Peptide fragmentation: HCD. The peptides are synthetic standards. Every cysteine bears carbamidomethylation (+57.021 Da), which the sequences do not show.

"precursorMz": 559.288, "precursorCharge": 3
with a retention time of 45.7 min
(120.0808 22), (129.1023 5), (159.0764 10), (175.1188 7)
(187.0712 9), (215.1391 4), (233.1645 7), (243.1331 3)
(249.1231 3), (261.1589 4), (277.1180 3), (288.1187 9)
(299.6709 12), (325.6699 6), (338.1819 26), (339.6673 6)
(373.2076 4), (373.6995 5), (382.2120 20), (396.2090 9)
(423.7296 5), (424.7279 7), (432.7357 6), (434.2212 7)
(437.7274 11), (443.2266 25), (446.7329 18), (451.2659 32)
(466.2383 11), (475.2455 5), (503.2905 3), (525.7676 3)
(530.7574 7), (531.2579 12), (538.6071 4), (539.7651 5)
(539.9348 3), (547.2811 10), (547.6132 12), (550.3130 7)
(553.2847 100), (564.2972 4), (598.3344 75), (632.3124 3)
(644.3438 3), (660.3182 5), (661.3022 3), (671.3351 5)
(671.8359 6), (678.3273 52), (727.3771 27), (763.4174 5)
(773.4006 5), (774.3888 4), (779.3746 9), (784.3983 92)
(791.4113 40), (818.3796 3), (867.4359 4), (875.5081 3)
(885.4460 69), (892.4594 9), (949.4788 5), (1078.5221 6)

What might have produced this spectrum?
CKIEFLTGEFIYR (0.99)

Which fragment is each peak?
y1 = 175.1188, y2 = 338.1819, y3 = 451.2659, y4 = 598.3344, y4++ = 299.6709, y5 = 727.3771, y6 = 784.3983, y7 = 885.4460, y7++ = 443.2266, b4 = 531.2579, b5 = 678.3273, b5++ = 339.6673, b6 = 791.4113, b6++ = 396.2090, b7 = 892.4594, b7++ = 446.7329, b8 = 949.4788, b8++ = 475.2455, b9 = 1078.5221, b9++ = 539.7651, y7-H2O = 867.4359, y7-H2O++ = 434.2212, y9-H2O++ = 564.2972, b5-H2O = 660.3182, b5-NH3 = 661.3022, b6-H2O = 773.4006, b6-NH3 = 774.3888, b7-H2O++ = 437.7274, b8-H2O++ = 466.2383, b9-H2O++ = 530.7574, a6 = 763.4174, p-H2O+++ = 553.2847, int. TG = 159.0764, int. GE = 187.0712, int. LT = 215.1391, int. FL-CO = 233.1645, int. IE = 243.1331, int. EF-CO = 249.1231, int. FL = 261.1589, int. EF = 277.1180, int. TGE = 288.1187, Imm-F = 120.0808

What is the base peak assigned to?
The ion at m/z 553.2847 is p-H2O+++, corresponding to the whole peptide after loss of water.

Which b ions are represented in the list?
b4, b5, b6, b7, b8 and b9.

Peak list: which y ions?
y1, y2, y3, y4, y5, y6 and y7.

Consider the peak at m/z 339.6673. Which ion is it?
At m/z 339.6673 the ion is b5++, which denotes the first 5 residues (CKIEF), charge 2+.